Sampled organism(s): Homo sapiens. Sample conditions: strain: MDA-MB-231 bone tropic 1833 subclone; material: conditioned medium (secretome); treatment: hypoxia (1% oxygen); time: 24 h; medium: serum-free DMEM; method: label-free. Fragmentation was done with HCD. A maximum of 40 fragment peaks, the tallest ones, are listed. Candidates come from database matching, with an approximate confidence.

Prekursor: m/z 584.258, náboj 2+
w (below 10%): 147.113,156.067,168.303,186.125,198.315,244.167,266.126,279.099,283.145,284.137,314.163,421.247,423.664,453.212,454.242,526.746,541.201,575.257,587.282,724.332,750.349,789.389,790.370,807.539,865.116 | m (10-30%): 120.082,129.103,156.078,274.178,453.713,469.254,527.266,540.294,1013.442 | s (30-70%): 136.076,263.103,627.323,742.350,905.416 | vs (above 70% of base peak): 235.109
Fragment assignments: 156.078 y1 +H | 284.137 y2 +Q | 469.254 y4 +GK | 540.294 y5 +A | 627.323 y6 +S | 314.163 y6^2 | 742.350 y7 +D | 905.416 y8 +Y | 453.212 y8^2 | 526.746 y9^2 +F | 263.103 b2 +DF | 541.201 b4 +YD | 266.126 y2-H2O | 235.109 a2 | 575.257 precursor-H2O^2 | 186.125 internal GK | 279.099 internal YD | 120.082 F immonium | 136.076 Y immonium
Peptide: DFYDSAGKQH
Est. probability: 0.99
Modifications: none | Chemical formula: C51H70N14O18 | Calculated monoisotopic mass: 1166.4993 Da | Intensity explained: 72% | Cleavages seen: 8 of 9 | Source protein: Lysosomal Pro-X carboxypeptidase (PRCP, P42785) | Location: 487-496 | Precursor neutral mass: 1166.501 Da | Order not fixed by the main ion series: G7-K8